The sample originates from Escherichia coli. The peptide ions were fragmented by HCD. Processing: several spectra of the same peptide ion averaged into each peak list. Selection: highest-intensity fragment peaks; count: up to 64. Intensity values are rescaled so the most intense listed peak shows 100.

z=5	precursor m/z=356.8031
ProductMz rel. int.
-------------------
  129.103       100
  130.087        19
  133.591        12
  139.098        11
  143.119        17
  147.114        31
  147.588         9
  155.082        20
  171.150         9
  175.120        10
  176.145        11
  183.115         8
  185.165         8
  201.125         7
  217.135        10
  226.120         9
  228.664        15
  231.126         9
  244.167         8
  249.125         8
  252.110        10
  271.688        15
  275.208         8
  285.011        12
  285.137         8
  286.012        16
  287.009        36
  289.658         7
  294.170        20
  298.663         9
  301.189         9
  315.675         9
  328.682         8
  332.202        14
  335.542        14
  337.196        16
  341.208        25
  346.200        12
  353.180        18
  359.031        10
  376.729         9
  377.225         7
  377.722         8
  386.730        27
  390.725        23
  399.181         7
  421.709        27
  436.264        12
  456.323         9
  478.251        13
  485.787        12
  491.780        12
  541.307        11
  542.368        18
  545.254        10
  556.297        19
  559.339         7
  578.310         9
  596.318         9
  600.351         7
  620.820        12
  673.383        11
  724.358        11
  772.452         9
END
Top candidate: TKAHGTIAEVVNHFKK [firm]
Mods: none
Elemental formula: C80H130N24O22
Matched intensity: 38%
From protein: 1-acyl-sn-glycerol-3-phosphate acyltransferase (plsC, P26647)
Residues whose order the peaks leave open: T1-A3, H4-T6, I7-A8, H13-F14
Peak assignments:
y(1)-H2O: 129.103
y(1): 147.114
y(6) 2+: 386.730
b(8) 2+: 390.725
y(1)-NH3: 130.087
y(5) 2+: 337.196
y(8)-H2O 2+: 491.780
y(7) 2+: 436.264
b(7)-H2O 2+: 346.200
y(5): 673.383
b(6)-H2O: 578.310
b(3): 301.189
b(6): 596.318
b(6) 2+: 298.663
y(6): 772.452
y(2): 275.208
y(5)-NH3 2+: 328.682
y(4): 559.339
b(6)-H2O 2+: 289.658
internal NHF: 399.181